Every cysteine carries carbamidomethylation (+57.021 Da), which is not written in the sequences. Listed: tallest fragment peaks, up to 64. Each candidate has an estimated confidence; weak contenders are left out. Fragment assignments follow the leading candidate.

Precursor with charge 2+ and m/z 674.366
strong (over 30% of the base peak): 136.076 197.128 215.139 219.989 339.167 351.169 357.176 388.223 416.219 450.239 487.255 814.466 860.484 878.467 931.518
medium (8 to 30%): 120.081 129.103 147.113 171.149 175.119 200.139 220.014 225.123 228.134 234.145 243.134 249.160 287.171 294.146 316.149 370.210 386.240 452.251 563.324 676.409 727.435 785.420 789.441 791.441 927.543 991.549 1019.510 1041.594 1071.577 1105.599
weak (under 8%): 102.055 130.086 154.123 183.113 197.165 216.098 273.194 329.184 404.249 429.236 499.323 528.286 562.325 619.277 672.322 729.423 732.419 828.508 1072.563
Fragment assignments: 147.11 y1 +K, 294.15 y2 +M(+15.99), 351.17 y3 +G, 450.24 y4 +V, 563.32 y5 +I, 676.41 y6 +I, 791.44 y7 +D, 878.47 y8 +S, 991.55 y9 +L, 1105.60 y10 +N, 243.13 b2 +EL, 357.18 b3 +N, 672.32 b6 +LSD, 129.10 y1-H2O, 130.09 y1-NH3, 287.17 y3-CH4SO, 386.24 y4-CH4SO, 499.32 y5-CH4SO, 727.44 y7-CH4SO, 814.47 y8-CH4SO, 1041.59 y10-CH4SO, 225.12 b2-H2O, 339.17 b3-H2O, 452.25 b4-H2O, 102.06 a1, 215.14 a2, 329.18 a3, 316.15 int. LSD, 429.24 int. LSDI
Candidate peptides:
- ELNLSDIIVGM(+15.99)K - secure
Modified residues: oxidation on M11
Molecular formula: C58H102N14O20S
Theoretical neutral mass: 1346.7116 Da
Bond coverage: 10 of 11
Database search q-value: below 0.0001
From protein: Small ribosomal subunit protein mS31 (mRpS31, Q95S88)
Residues: 161-172
Species: Drosophila melanogaster

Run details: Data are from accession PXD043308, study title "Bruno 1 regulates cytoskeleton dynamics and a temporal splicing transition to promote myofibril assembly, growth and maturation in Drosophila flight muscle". The material is from Drosophila melanogaster. Recorded for this sample: material: flight muscle. The enzyme used for digestion was trypsin. Instrument: Q Exactive HF, HCD.